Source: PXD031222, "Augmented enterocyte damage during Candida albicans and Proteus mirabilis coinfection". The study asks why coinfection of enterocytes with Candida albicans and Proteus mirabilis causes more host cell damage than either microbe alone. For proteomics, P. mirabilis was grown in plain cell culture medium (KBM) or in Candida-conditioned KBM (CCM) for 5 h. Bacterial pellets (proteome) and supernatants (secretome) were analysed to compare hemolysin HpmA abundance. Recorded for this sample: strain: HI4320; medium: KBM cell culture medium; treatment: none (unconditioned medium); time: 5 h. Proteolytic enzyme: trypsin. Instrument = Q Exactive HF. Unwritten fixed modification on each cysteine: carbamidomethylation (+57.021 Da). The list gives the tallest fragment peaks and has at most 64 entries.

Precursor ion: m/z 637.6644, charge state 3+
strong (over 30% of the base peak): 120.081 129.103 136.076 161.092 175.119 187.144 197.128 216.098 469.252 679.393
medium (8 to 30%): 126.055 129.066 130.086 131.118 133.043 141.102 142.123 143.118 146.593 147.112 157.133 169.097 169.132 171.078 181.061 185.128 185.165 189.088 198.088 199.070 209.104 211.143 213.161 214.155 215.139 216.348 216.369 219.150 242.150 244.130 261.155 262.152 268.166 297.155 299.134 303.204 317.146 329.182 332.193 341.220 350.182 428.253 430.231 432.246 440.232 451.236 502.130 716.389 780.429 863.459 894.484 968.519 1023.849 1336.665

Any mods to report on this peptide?
None.

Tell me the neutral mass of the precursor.
Subtract 1.00728 from the m/z and multiply the result by 3: 1909.971 Da.

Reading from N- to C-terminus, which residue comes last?
K, that is, lysine.

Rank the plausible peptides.
TSQLVSQLCNTPIHANK - 99%

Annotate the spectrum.
129.103  y(1)-18
130.086  y(1)-17
133.043  Imm-C(cam)
147.112  y(1)
161.092  a(2)
171.078  b(2)-18
189.088  b(2)
244.130  y(2)-17
261.155  y(2)
299.134  b(3)-18
317.146  b(3)
329.182  internal SQL
332.193  y(3)
341.220  internal QLV
428.253  internal SQLV
430.231  b(4)
469.252  y(4)
679.393  y(6)
780.429  y(7)
894.484  y(8)

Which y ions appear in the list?
y1, y2, y3, y4, y6, y7 and y8.

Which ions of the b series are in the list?
b2, b3 and b4.

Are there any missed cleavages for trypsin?
No, none.

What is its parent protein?
2-isopropylmalate synthase (leuA, B4F194, Proteus mirabilis), residues 269 to 285.